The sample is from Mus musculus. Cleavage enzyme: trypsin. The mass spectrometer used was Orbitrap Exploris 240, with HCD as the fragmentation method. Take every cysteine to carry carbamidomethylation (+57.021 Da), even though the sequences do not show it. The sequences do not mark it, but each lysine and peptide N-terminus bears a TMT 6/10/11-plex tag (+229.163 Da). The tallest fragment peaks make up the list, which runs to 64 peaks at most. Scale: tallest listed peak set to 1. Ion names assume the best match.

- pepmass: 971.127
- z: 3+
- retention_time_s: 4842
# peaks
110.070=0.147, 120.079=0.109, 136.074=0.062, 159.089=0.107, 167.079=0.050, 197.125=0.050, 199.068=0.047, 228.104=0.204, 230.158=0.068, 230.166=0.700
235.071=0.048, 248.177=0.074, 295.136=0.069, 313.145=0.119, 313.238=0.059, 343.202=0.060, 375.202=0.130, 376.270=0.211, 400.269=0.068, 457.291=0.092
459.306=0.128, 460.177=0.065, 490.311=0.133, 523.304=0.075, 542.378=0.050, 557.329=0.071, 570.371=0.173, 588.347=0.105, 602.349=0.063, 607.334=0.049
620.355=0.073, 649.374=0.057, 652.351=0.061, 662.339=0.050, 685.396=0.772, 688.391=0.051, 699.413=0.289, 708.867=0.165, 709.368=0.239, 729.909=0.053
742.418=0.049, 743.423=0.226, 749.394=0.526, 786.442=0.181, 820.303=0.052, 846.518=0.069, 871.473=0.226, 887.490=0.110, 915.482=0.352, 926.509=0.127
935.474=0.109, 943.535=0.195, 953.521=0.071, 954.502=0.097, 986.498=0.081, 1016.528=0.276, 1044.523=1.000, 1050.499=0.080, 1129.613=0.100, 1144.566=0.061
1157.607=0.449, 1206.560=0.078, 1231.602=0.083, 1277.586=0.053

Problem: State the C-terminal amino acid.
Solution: K (lysine).

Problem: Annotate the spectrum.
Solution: y1 +K at 376.270; y2 +M(ox) at 523.304; y3 +E at 652.351; y4 +P at 749.394; y4++ at 375.202; y5 +W at 935.474; y6 +D at 1050.499; b2 +GL at 400.269; b3 +G at 457.291; b4 +L at 570.371; b5 +E at 699.413; b6 +S at 786.442; b7 +E at 915.482; b8 +E at 1044.523; b9 +L at 1157.607; y2-CH4SO at 459.306; y3-CH4SO at 588.347; y4-CH4SO at 685.396; y4-CH4SO++ at 343.202; y5-CH4SO at 871.473; y6-CH4SO at 986.498; y8-CH4SO at 1144.566; y9-CH4SO at 1231.602; y9-H2O at 1277.586; a4 at 542.378; a7 at 887.490; a8 at 1016.528; a9 at 1129.613; internal M(ox)S at 235.071; internal PSQ-H2O at 295.136; internal PSQ at 313.145; internal PSQM(ox) at 460.177; imm. W at 159.089; cleaved tag at 230.166

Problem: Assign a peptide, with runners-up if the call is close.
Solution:
1. GLGLESEELPSQM(ox)SSADWPEM(ox)K 0.99

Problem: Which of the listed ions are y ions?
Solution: y1, y2, y3, y4, y5 and y6.

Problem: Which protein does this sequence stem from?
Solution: Alpha-methylacyl-CoA racemase (Amacr, O09174), residues 246 to 267.